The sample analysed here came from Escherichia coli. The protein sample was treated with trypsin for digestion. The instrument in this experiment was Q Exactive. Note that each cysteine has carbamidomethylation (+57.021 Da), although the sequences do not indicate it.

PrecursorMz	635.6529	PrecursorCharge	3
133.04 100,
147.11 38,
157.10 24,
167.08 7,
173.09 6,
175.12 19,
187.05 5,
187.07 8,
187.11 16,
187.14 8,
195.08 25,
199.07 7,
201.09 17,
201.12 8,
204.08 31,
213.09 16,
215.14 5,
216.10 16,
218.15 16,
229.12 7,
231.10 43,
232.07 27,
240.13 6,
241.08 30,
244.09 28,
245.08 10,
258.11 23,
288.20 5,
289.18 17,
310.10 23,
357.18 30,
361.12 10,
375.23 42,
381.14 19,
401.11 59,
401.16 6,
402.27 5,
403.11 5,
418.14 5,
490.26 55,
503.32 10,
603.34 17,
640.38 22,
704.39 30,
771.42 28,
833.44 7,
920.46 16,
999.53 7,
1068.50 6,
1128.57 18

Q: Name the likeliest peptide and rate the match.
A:
1) NELLDVSDVSETIN[Deamidated]SIR (confident)

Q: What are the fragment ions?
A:
| m/z | ion |
|---|---|
| 175.12 | y1 |
| 288.20 | y2 |
| 375.23 | y3 |
| 490.26 | y4 |
| 603.34 | y5 |
| 704.39 | y6 |
| 833.44 | y7 |
| 920.46 | y8 |
| 244.09 | b2 |
| 357.18 | b3 |
| 216.10 | a2 |

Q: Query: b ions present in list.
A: b2 and b3.

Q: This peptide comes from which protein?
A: Protein translocase subunit SecA (secA, Q8X996), residues 664 to 680.